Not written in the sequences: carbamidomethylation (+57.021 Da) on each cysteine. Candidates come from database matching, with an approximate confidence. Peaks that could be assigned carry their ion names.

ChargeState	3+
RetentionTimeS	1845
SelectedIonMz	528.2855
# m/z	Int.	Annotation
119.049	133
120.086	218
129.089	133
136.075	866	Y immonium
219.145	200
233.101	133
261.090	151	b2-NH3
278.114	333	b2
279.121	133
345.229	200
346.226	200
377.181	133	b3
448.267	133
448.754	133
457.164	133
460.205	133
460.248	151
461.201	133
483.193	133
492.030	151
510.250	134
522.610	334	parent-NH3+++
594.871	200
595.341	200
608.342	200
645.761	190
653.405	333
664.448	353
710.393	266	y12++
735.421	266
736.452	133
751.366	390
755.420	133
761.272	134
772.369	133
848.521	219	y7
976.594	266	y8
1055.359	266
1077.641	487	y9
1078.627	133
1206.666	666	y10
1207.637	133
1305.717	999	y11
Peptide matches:
1. YNVETQIAEFIKK, probability 98%
Theoretical neutral mass: 1581.8403 Da | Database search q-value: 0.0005 | Precursor neutral mass: 1581.835 Da | Order taken from the database: I7-K13

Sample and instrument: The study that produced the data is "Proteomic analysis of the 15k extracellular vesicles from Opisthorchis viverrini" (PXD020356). Material from Opisthorchis viverrini was analysed. The sample: material: extracellular vesicles pelleting at 15,000 g (microvesicles); extract: EV cargo (luminal) proteins. Digestion of the proteins employed trypsin. Instrument | TripleTOF 6600.